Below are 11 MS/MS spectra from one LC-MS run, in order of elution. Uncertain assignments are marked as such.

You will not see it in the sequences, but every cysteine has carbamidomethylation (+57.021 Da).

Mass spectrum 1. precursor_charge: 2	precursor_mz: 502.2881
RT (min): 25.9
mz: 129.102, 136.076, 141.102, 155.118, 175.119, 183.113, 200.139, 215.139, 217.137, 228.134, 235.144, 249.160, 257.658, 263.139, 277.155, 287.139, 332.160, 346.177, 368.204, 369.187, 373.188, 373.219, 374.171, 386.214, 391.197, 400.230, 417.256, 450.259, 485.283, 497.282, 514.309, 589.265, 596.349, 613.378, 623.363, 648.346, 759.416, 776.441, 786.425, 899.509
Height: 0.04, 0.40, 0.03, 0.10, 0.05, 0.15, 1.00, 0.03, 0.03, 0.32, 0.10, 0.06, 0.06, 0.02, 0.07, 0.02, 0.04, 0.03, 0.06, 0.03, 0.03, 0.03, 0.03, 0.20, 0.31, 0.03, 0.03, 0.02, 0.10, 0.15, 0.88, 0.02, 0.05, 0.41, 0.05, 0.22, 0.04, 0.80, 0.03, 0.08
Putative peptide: NLYVPNRK, 0.99
Precursor error: +0.6 ppm
Precursor neutral mass: 1002.562 Da
Annotation:
129.102: y1-18
136.076: immonium Y
200.139: a2
228.134: b2
235.144: internal YV-28
249.160: internal LY-28
257.658: y4^2
263.139: internal YV
277.155: internal LY
368.204: internal PNR
373.188: b3-18
374.171: b3-17
391.197: b3
400.230: y3-17
417.256: y3
497.282: y4-17
514.309: y4
596.349: y5-17
613.378: y5
759.416: y6-17
776.441: y6

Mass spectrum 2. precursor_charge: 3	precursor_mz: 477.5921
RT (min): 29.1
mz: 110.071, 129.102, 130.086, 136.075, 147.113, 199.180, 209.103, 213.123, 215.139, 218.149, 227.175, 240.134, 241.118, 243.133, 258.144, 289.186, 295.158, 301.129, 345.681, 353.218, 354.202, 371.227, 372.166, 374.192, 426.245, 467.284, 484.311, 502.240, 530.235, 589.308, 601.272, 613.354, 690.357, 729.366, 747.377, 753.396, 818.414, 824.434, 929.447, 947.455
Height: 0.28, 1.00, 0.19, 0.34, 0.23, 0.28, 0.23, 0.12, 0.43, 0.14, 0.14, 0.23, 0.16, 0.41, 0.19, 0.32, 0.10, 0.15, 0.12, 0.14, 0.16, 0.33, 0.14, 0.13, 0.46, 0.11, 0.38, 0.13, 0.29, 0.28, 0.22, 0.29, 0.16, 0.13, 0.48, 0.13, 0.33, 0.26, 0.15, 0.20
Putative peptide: KELLEAGTYHAAK, 0.99
Precursor error: -1.4 ppm
Precursor neutral mass: 1429.754 Da
Annotation:
110.071: immonium H
129.102: y1-18
130.086: y1-17
136.075: immonium Y
147.113: y1
199.180: internal LL-28
209.103: internal HA
215.139: internal EL-28
218.149: y2
227.175: internal LL
240.134: b2-18
241.118: b2-17
243.133: internal EL
258.144: b2
289.186: y3
295.158: y5^2
301.129: internal YH
345.681: y6^2
353.218: b3-18
354.202: b3-17
371.227: b3
372.166: internal YHA
374.192: y7^2
426.245: y4
467.284: b4-17
484.311: b4
589.308: y5
613.354: b5
690.357: y6
729.366: y7-18
747.377: y7
818.414: y8
929.447: y9-18
947.455: y9

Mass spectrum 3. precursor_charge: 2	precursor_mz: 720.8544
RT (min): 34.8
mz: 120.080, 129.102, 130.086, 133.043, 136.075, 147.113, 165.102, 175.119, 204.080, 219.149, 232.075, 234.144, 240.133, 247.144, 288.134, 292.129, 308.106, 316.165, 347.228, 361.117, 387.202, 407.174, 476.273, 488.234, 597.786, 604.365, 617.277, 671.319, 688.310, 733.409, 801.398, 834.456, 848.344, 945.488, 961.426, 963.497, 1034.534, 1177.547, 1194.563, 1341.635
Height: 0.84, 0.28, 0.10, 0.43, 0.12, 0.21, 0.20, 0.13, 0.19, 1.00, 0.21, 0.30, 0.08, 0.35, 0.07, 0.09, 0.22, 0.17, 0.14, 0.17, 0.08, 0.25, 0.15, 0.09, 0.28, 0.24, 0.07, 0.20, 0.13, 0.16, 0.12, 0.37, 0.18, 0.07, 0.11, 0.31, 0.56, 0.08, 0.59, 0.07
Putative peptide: VFCAETEKELSK, 0.99
Precursor error: -1.7 ppm
Precursor neutral mass: 1439.694 Da
Annotation:
120.080: immonium F
129.102: y1-18
130.086: y1-17
133.043: immonium C(cam)
147.113: y1
204.080: internal CA-28
219.149: a2
232.075: internal CA
234.144: y2
247.144: b2
308.106: internal FC
347.228: y3
361.117: internal CAE
407.174: b3
476.273: y4
488.234: internal ETEK
597.786: y10^2
604.365: y5
671.319: y11^2
733.409: y6
834.456: y7
945.488: y8-18
963.497: y8
1034.534: y9
1177.547: y10-17
1194.563: y10
1341.635: y11

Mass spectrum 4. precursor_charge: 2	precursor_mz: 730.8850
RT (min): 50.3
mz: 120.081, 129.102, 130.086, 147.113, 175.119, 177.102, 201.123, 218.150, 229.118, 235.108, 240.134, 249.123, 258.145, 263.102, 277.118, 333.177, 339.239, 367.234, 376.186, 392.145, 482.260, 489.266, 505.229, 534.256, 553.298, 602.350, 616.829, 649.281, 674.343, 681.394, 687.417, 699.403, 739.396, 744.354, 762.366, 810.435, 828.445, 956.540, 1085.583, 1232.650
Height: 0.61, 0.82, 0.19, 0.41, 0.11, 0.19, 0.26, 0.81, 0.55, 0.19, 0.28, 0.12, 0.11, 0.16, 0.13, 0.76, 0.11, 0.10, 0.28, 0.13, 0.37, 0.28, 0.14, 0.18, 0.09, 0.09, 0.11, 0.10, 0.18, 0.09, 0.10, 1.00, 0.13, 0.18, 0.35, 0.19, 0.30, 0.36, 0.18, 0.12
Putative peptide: IDFEKEPLGVN(deam)AK, 0.99
Precursor error: -0.3 ppm
Precursor neutral mass: 1459.755 Da
Annotation:
120.081: immonium F
129.102: y1-18
130.086: y1-17
147.113: y1
201.123: a2
218.150: y2
229.118: b2
235.108: internal DF-28
240.134: internal EK-18
249.123: internal FE-28
258.145: internal EK
263.102: internal DF
277.118: internal FE
333.177: y3
367.234: internal PLGV
376.186: b3
392.145: internal DFE
482.260: internal PLGVN(deam)
489.266: y5
505.229: b4
534.256: internal FEKE
553.298: internal PLGVN(deam)A
602.350: y6
616.829: y11^2
674.343: y12^2
699.403: y7
744.354: b6-18
762.366: b6
810.435: y8-18
828.445: y8
956.540: y9
1085.583: y10
1232.650: y11

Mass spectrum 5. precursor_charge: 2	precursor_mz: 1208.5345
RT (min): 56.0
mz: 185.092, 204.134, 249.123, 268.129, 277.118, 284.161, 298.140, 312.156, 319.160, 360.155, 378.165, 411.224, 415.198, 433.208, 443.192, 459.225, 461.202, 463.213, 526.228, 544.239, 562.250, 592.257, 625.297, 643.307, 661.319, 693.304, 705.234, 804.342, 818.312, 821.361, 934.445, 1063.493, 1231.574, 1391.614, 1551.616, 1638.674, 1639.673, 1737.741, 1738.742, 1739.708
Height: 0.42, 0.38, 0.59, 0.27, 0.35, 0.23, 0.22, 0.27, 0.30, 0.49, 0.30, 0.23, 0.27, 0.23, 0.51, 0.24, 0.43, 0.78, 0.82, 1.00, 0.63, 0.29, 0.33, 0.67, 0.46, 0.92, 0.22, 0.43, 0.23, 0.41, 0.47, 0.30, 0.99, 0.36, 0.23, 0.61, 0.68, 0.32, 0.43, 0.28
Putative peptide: EFTTTVVSCCPAELQTEGSN(deam)GK, 0.99
Precursor error: -1.1 ppm
Precursor neutral mass: 2415.054 Da
Annotation:
204.134: y2
249.123: a2
277.118: b2
298.140: internal PAE
319.160: y3
360.155: b3-18
378.165: b3
411.224: internal PAEL
461.202: b4-18
463.213: y5
562.250: b5-18
592.257: y6
661.319: b6-18
693.304: y7
804.342: y8-17
821.361: y8
934.445: y9
1063.493: y10
1231.574: y12
1391.614: y13
1638.674: y15
1639.673: y15 iso1
1737.741: y16
1738.742: y16 iso1

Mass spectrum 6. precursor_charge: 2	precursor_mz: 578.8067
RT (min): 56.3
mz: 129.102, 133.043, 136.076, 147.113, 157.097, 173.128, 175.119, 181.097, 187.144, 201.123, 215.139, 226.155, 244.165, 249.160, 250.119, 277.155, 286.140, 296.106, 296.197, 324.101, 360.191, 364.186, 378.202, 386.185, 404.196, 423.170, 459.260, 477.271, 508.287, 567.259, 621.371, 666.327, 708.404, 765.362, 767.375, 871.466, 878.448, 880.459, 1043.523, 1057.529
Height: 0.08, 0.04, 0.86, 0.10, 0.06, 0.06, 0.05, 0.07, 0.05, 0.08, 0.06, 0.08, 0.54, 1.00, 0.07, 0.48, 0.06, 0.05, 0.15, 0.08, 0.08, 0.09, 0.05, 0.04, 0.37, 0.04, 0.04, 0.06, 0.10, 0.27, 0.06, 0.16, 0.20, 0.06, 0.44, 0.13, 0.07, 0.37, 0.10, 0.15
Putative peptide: IYLTVYCPK, 0.99
Precursor error: -0.8 ppm
Precursor neutral mass: 1155.599 Da
Annotation:
129.102: y1-18
133.043: immonium C(cam)
136.076: immonium Y
147.113: y1
173.128: internal TV-28
187.144: internal LT-28
201.123: internal TV
215.139: internal LT
226.155: y2-18
244.165: y2
249.160: a2
277.155: b2
296.106: internal YC-28
324.101: internal YC
360.191: internal YLT-18
364.186: internal TVY
378.202: internal YLT
386.185: y3-18
404.196: y3
423.170: internal VYC
477.271: internal YLTV
567.259: y4
666.327: y5
767.375: y6
880.459: y7
1043.523: y8

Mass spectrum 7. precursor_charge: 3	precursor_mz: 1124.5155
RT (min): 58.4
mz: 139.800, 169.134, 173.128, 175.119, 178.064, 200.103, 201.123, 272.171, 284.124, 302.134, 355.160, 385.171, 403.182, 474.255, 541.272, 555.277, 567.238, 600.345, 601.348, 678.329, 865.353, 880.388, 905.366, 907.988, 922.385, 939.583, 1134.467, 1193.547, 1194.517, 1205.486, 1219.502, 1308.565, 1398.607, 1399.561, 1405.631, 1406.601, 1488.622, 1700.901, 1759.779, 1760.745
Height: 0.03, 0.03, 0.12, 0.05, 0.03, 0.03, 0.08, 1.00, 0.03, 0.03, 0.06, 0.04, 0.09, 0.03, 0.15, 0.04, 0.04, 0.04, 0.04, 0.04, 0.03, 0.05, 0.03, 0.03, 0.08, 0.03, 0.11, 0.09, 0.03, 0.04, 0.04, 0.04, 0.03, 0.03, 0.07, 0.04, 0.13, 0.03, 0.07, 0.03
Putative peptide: SLSDVAQAQELCGGPVPGEAPN(deam)GQGCLHPGDPR, 0.90
Precursor error: -1.8 ppm
Precursor neutral mass: 3370.525 Da
Annotation:
173.128: a2
175.119: y1
200.103: internal AQ
201.123: b2
272.171: y2
284.124: internal PGE
302.134: internal SDV
355.160: internal PGEA
385.171: b4-18
403.182: b4
541.272: y5
555.277: b6-18
567.238: internal PGEAPN(deam)
678.329: y6
880.388: y17^2
1193.547: y11
1308.565: y12
1405.631: y13
1759.779: y17

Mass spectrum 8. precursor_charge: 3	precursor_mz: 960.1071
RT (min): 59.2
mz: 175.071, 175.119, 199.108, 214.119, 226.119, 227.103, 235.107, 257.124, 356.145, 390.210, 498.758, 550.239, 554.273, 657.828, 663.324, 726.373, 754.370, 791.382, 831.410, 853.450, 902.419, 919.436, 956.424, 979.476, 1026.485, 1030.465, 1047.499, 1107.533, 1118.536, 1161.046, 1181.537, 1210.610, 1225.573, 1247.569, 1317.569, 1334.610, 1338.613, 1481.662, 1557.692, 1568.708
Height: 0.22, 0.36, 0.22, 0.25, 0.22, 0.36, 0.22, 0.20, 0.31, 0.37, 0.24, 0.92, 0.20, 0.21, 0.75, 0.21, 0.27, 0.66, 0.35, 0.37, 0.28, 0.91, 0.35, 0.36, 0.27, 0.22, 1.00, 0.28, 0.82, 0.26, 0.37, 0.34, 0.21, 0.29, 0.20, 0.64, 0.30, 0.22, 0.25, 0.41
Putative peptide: SDPEELREPQQSFSEAQQQLCNTR picked at isotope +1, 0.50; or SDPEELREPQQ(deam)SFSEAQQQLCNTR, 0.40
The 1 Da shift has two readings: isotope or deamidation.
Precursor neutral mass: 2877.299 Da (M+1 peak)
Annotation (best match):
175.071: a2
175.119: y1
199.108: internal PE-28
226.119: internal PQ
227.103: internal PE
235.107: internal SF
257.124: internal QQ
356.145: internal PEE
390.210: y3
550.239: y4
663.324: y5
754.370: internal PEELRE
791.382: y6
902.419: y7-17
919.436: y7
956.424: b8
1030.465: y8-17
1047.499: y8
1118.536: y9
1181.537: b10
1247.569: y10
1334.610: y11
1568.708: y13

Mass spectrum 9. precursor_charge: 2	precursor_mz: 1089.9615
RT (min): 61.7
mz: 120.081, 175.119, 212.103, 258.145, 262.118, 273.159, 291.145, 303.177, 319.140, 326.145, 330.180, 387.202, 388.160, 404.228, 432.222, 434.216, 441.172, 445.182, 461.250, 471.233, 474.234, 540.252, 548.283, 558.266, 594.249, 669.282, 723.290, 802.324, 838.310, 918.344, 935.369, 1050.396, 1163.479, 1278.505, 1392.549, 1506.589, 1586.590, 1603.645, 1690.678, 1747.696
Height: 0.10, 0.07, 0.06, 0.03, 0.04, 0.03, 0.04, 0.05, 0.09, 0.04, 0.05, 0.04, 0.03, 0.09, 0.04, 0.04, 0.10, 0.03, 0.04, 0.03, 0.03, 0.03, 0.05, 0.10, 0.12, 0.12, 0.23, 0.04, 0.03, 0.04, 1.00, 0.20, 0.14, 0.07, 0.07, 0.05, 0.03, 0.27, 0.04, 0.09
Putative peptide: GGFGLGSPNNDLDPDECMQR, 0.99
Precursor error: -1.0 ppm
Precursor neutral mass: 2177.908 Da
Annotation:
120.081: immonium F
175.119: y1
212.103: internal PN
258.145: internal LGS
262.118: b3
291.145: a4
303.177: y2
319.140: b4
326.145: internal PNN
404.228: a5
432.222: b5
434.216: y3
441.172: internal PNND
471.233: b6-18
558.266: b7-18
594.249: y4
669.282: internal PNNDLD
723.290: y5
802.324: y13^2
838.310: y6
918.344: y7-17
935.369: y7
1050.396: y8
1163.479: y9
1278.505: y10
1392.549: y11
1506.589: y12
1603.645: y13
1690.678: y14
1747.696: y15

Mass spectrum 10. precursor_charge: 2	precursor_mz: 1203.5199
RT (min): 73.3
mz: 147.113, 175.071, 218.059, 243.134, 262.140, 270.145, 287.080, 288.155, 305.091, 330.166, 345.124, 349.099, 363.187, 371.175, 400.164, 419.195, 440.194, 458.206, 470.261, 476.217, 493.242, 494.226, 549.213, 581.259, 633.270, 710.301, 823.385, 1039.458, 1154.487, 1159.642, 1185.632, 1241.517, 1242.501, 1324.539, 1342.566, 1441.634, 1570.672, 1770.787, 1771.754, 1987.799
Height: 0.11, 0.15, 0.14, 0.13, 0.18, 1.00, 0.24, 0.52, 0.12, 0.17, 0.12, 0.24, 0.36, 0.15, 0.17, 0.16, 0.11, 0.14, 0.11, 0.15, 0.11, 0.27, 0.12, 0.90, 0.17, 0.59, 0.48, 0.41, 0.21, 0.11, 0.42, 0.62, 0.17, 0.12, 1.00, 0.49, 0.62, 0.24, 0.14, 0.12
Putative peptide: SSLMGCSIEVTSDSELESMTDK, 0.99
Precursor error: -1.3 ppm
Precursor neutral mass: 2405.025 Da
Annotation:
147.113: y1
175.071: b2
218.059: internal GC
243.134: internal IE
262.140: y2
270.145: b3-18
287.080: internal GCS-18
288.155: b3
305.091: internal GCS
330.166: internal SIE
349.099: internal MGC
363.187: y3
419.195: b4
458.206: b5-18
476.217: b5
494.226: y4
581.259: y5
710.301: y6
823.385: y7
1039.458: y9
1154.487: y10
1241.517: y11
1342.566: y12
1441.634: y13
1570.672: y14
1770.787: y16

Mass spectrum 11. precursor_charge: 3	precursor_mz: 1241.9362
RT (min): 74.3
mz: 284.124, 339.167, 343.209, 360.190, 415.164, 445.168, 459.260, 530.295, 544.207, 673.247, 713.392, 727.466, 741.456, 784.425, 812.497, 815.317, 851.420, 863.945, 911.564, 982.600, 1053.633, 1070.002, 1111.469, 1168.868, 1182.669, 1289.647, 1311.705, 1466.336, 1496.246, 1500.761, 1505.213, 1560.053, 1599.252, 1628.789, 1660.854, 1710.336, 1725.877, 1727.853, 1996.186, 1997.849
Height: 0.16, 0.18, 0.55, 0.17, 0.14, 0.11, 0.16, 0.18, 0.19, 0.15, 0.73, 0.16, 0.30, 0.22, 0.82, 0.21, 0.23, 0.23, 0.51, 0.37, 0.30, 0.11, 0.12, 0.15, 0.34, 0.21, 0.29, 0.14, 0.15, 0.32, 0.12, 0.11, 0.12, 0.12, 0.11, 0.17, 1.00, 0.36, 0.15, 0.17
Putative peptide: SENNSSNSDIVHVEKEEVPEGMEEAAVASVVLPAR picked at isotope +1, 0.90
Precursor neutral mass: 3722.787 Da (M+1 peak)
Annotation:
284.124: internal PEG
343.209: y3
415.164: internal PEGM
445.168: b4
544.207: internal PEGME
673.247: internal PEGMEE
741.456: y7
812.497: y8
911.564: y9
982.600: y10
1053.633: y11
1182.669: y12
1311.705: y13
1725.877: y17

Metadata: This sample is of Homo sapiens origin. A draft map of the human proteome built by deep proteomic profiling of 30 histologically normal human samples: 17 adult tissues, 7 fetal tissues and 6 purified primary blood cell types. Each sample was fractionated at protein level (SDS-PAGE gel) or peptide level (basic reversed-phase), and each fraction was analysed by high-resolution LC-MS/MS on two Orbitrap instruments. Conditions of this sample: clinical group: histologically normal; time: adult; material: testis; extract: basic reversed-phase peptide fractionation; method: basic reversed-phase fractionation, LTQ Orbitrap Elite; fraction: 02. Cleavage enzyme: trypsin. Fragmentation was carried out by HCD.